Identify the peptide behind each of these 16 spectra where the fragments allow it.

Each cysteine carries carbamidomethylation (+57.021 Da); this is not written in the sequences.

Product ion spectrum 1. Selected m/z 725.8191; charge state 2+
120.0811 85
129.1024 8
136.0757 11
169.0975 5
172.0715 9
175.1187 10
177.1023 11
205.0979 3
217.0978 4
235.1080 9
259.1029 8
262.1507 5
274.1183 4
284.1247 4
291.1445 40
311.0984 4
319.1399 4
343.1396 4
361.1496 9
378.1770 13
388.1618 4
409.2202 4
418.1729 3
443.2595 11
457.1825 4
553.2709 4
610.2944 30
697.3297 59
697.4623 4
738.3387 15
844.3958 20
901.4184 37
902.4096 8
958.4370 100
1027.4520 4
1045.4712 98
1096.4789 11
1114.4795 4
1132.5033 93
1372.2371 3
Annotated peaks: -
Leading candidate: unknown
Precursor neutral mass: 1449.624 Da

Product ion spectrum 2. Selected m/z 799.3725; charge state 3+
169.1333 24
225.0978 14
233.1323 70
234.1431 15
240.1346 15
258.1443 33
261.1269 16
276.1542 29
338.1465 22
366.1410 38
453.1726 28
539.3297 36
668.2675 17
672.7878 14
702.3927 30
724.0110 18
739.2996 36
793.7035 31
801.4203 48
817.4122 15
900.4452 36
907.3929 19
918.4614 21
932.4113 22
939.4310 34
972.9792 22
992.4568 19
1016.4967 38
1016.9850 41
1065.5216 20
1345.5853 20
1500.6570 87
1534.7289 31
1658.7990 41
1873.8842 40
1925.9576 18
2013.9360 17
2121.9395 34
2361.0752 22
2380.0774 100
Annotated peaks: -
Leading candidate: unknown
Precursor neutral mass: 2395.096 Da

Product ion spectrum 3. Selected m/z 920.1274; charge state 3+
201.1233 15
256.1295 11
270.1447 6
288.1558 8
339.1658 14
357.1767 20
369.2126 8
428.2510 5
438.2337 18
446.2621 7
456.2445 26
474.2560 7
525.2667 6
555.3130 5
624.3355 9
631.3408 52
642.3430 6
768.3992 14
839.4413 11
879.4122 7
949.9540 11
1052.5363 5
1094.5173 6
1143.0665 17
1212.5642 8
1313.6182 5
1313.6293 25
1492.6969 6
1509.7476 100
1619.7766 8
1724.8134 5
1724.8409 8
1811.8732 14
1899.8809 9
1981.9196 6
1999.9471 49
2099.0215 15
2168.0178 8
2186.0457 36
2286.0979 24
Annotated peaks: -
Leading candidate: no confident match
Precursor neutral mass: 2757.360 Da

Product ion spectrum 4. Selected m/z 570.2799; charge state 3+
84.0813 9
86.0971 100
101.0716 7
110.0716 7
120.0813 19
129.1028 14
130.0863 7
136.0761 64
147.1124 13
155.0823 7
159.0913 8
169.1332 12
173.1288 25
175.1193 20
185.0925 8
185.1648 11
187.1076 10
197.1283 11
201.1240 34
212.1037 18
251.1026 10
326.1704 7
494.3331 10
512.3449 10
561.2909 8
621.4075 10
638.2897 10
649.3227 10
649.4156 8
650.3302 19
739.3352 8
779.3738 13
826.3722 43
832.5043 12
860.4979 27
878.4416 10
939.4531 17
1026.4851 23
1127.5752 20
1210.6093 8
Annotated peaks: -
Leading candidate: none found
Precursor neutral mass: 1707.818 Da

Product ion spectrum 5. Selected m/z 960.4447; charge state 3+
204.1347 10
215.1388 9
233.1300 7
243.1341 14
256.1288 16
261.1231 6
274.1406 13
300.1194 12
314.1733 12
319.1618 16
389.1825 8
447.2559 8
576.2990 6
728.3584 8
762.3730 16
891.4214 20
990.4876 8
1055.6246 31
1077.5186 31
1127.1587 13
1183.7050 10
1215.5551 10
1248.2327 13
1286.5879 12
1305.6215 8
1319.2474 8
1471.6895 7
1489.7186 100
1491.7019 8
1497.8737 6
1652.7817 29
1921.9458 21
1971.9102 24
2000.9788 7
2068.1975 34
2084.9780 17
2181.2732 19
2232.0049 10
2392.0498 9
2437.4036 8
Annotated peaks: -
Leading candidate: none found
Precursor neutral mass: 2878.312 Da

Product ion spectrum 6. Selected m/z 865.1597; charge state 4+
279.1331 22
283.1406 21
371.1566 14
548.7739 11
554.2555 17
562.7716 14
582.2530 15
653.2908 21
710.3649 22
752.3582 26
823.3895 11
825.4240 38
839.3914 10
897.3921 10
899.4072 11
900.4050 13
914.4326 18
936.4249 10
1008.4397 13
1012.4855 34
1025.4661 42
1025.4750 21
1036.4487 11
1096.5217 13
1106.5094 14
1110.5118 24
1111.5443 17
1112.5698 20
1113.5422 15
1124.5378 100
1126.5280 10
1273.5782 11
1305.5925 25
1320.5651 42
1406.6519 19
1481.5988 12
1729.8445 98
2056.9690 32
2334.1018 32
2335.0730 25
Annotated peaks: -
Leading candidate: not identified
Precursor neutral mass: 3456.610 Da

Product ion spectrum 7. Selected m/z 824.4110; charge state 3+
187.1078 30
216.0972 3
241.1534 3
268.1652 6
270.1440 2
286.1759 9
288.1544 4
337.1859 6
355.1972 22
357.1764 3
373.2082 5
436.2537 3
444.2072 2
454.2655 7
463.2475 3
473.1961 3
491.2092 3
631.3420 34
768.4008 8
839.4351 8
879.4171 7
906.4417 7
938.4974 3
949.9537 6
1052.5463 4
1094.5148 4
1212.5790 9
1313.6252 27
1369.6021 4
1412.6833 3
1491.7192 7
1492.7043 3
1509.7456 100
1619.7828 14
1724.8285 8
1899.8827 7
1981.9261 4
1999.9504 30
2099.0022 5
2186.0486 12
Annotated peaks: -
Leading candidate: none found
Precursor neutral mass: 2470.211 Da

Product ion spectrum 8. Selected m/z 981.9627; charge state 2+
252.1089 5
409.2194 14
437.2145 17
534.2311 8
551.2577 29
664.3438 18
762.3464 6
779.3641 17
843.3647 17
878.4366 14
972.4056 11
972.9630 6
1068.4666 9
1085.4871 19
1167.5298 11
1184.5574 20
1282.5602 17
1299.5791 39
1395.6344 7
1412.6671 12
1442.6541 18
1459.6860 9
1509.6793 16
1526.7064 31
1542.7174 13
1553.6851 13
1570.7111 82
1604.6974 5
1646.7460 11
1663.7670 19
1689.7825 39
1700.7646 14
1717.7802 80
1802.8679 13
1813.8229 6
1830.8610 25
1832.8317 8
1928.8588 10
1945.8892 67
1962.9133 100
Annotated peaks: -
Leading candidate: unassigned
Precursor neutral mass: 1961.911 Da

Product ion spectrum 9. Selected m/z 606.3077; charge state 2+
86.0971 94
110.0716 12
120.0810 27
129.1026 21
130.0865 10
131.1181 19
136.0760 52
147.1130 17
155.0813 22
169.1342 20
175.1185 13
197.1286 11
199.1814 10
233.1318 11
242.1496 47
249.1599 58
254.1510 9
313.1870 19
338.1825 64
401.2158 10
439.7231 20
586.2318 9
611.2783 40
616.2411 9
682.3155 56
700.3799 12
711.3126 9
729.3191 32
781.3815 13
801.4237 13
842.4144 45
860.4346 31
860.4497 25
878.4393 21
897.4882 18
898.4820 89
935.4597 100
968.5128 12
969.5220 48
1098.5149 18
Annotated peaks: -
Leading candidate: unidentified
Precursor neutral mass: 1210.601 Da

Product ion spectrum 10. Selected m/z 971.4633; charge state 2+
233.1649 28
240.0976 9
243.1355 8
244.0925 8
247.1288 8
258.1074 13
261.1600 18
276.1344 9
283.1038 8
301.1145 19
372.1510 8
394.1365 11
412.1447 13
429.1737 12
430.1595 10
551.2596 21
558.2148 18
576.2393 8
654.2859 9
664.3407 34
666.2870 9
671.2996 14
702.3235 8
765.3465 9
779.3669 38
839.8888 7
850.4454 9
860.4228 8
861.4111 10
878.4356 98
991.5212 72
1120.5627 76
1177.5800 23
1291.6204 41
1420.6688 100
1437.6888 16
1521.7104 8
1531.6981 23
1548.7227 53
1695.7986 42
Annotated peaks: -
Leading candidate: unidentified
Precursor neutral mass: 1940.912 Da

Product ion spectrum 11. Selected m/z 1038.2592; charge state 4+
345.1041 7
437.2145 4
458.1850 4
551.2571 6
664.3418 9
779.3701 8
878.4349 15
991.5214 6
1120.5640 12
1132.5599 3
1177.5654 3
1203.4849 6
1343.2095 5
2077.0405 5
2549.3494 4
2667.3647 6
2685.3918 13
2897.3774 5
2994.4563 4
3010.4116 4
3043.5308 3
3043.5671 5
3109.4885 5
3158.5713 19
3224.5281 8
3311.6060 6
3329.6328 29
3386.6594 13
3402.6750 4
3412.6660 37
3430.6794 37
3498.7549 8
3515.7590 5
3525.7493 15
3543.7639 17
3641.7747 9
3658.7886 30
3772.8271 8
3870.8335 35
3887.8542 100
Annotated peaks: -
Leading candidate: no reliable match
Precursor neutral mass: 4149.008 Da

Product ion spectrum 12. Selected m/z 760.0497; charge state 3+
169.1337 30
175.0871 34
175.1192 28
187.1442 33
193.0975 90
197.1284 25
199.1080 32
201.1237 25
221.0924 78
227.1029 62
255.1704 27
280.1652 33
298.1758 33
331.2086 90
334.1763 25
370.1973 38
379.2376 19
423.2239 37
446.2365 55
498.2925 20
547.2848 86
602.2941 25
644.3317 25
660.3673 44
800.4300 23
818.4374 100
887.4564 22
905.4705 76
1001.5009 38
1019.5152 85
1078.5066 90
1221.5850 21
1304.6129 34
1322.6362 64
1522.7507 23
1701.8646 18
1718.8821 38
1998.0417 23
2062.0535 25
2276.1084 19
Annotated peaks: -
Leading candidate: no reliable match
Precursor neutral mass: 2277.127 Da

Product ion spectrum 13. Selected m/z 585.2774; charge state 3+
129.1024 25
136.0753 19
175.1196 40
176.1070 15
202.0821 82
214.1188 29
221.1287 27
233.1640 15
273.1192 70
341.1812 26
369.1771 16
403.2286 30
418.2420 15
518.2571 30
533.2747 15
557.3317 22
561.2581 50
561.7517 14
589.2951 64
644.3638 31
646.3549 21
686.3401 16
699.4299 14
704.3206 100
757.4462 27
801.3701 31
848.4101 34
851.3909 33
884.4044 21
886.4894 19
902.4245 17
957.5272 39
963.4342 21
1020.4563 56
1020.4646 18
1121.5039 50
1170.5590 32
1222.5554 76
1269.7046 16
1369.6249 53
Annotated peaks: -
Leading candidate: unassigned
Precursor neutral mass: 1752.810 Da

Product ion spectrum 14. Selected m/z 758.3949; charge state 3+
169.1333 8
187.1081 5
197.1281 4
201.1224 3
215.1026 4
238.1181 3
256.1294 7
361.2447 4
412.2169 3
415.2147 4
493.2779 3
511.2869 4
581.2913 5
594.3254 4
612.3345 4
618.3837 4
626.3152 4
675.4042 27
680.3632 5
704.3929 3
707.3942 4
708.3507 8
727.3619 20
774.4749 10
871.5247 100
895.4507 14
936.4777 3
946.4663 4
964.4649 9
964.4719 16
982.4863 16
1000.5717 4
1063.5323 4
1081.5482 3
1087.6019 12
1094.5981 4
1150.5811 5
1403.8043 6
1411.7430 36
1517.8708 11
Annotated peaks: -
Leading candidate: not identified
Precursor neutral mass: 2272.163 Da

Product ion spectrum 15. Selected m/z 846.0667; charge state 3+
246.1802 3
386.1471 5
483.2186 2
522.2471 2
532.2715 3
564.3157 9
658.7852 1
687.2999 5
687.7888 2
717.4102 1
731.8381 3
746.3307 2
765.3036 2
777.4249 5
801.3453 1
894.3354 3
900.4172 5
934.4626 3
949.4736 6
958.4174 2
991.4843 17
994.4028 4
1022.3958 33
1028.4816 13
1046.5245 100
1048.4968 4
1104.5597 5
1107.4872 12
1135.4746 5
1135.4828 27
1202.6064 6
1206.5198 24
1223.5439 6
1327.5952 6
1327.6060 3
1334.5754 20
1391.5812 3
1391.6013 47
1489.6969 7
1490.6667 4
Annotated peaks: -
Leading candidate: not identified
Precursor neutral mass: 2535.178 Da

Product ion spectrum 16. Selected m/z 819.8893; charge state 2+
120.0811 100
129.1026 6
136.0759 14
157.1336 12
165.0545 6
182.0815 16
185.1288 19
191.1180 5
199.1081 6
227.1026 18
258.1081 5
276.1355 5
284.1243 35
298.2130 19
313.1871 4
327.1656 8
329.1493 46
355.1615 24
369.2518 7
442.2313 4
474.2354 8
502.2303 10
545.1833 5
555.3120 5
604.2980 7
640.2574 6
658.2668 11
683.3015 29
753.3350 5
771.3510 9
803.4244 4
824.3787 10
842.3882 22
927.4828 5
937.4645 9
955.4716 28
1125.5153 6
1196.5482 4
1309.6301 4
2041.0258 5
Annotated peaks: -
Leading candidate: unknown
Precursor neutral mass: 1637.764 Da

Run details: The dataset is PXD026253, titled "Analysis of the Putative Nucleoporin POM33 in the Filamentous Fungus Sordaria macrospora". Sample from Sordaria macrospora. Digest: trypsin. MS used: Q Exactive HF. Where isotope peaks gave a fragment's charge, it was converted to its singly charged m/z.